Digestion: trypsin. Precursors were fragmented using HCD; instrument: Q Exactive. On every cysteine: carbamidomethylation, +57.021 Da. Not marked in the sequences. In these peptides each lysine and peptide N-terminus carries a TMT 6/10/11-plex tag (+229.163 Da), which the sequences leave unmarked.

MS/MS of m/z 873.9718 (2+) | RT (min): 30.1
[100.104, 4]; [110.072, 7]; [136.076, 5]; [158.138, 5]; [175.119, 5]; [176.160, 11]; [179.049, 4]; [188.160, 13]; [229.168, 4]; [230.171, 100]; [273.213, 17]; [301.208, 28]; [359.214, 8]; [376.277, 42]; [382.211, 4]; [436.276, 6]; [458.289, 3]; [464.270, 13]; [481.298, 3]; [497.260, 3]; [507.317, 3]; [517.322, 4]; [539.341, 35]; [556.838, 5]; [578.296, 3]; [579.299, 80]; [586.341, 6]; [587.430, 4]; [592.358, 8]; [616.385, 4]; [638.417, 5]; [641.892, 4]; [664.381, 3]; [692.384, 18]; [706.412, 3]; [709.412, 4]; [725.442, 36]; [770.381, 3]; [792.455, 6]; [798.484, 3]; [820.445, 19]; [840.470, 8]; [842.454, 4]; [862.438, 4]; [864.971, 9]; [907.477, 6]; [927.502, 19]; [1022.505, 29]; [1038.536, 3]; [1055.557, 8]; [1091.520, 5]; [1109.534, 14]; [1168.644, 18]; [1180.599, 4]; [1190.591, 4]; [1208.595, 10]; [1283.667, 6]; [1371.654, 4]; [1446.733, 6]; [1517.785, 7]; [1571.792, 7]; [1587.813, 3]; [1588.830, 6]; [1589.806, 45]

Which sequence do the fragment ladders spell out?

The precursor is at m/z 873.9718, its charge is 2+, and its neutral mass is 1745.929 Da.

The y ions, taken from the C-terminus, build up from water plus a proton (19.018):
y1 376.277: +357.259 = K(+229.16)
y2 539.341: +163.064 = Y
y3 638.417: +99.076 = V
y4 725.442: +87.025 = S
y5 840.470: +115.028 = D
y6 927.502: +87.032 = S
y7 1055.557: +128.055 = Q
y8 1168.644: +113.087 = L/I
y9 1283.667: +115.023 = D
y10 1446.733: +163.066 = Y
Going from the last y ion to the whole peptide (MH+): 300.20 = A with the terminal +229.16

b-ion ladder, read starting at the N-terminus, from a single proton (1.007):
b1 301.208: +300.201 = A with the terminal +229.16
b2 464.270: +163.062 = Y
b3 579.299: +115.029 = D
b4 692.384: +113.085 = L/I
b5 820.445: +128.061 = Q
b6 907.477: +87.032 = S
b7 1022.505: +115.028 = D
b8 1109.534: +87.029 = S
b9 1208.595: +99.061 = V
b10 1371.654: +163.059 = Y
How far from the last b ion to MH+ minus water? 357.27 = K(+229.16)

Matched to AYDLQSDSVYK, 1745.924 Da calc. These steps cannot tell L from I.

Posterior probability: 99%
Peak labels:
136.076 Y immonium
230.171 cleaved tag
273.213 a1
301.208 b1
376.277 y1
436.276 a2
464.270 b2
539.341 y2
579.299 b3
638.417 y3
692.384 b4
725.442 y4
820.445 b5
840.470 y5
864.971 precursor-H2O++
907.477 b6
927.502 y6
1022.505 b7
1038.536 y7-NH3
1055.557 y7
1091.520 b8-H2O
1109.534 b8
1168.644 y8
1190.591 b9-H2O
1208.595 b9
1283.667 y9
1371.654 b10
1446.733 y10